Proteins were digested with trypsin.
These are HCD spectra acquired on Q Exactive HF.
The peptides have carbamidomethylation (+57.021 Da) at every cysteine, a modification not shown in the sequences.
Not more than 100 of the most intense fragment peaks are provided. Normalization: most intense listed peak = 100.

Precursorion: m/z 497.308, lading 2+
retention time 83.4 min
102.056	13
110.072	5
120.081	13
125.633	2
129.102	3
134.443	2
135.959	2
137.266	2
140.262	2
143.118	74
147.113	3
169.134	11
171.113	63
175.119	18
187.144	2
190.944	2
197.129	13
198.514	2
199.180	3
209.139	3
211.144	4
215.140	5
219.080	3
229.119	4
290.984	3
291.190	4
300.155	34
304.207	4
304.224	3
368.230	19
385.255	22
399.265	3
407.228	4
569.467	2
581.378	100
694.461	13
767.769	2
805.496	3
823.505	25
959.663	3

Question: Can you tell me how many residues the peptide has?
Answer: It has 9 residues.

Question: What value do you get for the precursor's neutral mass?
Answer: The calculation (m/z − 1.00728) × 2 returns 992.601 Da.

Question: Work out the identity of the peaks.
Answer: 175.119 y1+ | 385.255 y3+ | 581.378 y5+ | 291.190 y5++ | 694.461 y6+ | 823.505 y7+ | 171.113 b2+ | 300.155 b3+ | 368.230 y3-NH3+ | 805.496 y7-H2O+ | 143.118 a2+ | 169.134 internal PV-CO | 197.129 internal PV | 211.144 internal LP | 229.119 internal VE | 102.056 E immonium

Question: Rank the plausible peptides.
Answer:
1. AVELPVPIR 99%

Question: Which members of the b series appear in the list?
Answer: b2 and b3.

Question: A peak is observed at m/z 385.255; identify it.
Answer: Assignment for m/z 385.255: y3+, i.e. the last 3 residues (PIR), charge 1+.

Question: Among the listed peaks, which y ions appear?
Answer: y1, y3, y5, y6 and y7.